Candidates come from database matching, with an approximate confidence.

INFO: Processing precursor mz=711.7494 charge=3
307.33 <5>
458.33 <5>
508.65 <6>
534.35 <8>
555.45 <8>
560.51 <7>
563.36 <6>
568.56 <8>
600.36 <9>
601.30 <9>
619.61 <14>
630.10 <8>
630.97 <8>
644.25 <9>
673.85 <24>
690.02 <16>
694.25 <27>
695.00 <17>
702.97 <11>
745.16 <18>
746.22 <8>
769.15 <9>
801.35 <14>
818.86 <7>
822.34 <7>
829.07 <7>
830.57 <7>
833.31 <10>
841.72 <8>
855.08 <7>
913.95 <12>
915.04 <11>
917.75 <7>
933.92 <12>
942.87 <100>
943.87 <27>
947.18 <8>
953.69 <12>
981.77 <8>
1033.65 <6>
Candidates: {"LK(+8)GPQITGPSLEGDLGLK(+8)GTK(+8)": 0.90}
PTMs: a heavy SILAC label on K2, a heavy SILAC label on K18 and a heavy SILAC label on K21; Molecular formula: C75[13C]18H161N19[15N]6O30; Precursor error: -0.2 ppm; Taxon: Mus musculus; Precursor neutral mass: 2132.226 Da; Stretches of unproven order: L1-K2, P4-Q5, G8-L11, E12-G13, D14-L15, G16-K21
Peak labels:
- 942.87: y19++
- 694.25: y14++
- 745.16: y15++
- 801.35: y16++
- 619.61: y6
- 913.95: y18++
- 644.25: b13++
- 830.57: y8-NH3
- 1033.65: y10
- 307.33: b3

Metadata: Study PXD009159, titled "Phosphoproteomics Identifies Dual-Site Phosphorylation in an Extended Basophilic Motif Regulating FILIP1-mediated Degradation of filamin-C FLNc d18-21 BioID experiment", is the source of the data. Organism: Mus musculus. The study asks which proteins lie close to the filamin-C (FLNc) Ig-like domains 18-21, including its unique insert, in contracting mouse myotubes, using quantitative BioID. SILAC-labelled C2 myotubes expressing BirA* alone, BirA*-FLNc d18-21 with biotin, or BirA*-FLNc d18-21 without biotin were mixed 1:1:1 before streptavidin pull-down. Conditions of this sample: strain: C2; material: myotubes; treatment: electrical pulse stimulation 4 h; time: differentiation day 4; extract: streptavidin pull-down of biotinylated proteins; mixed conditions: BirA* control, BirA*-FLNc d18-21 with biotin, BirA*-FLNc d18-21 without biotin. The digest was prepared with trypsin. Analysis was carried out on LTQ Orbitrap Elite. Expect fragment mass errors of up to 0.5 m/z.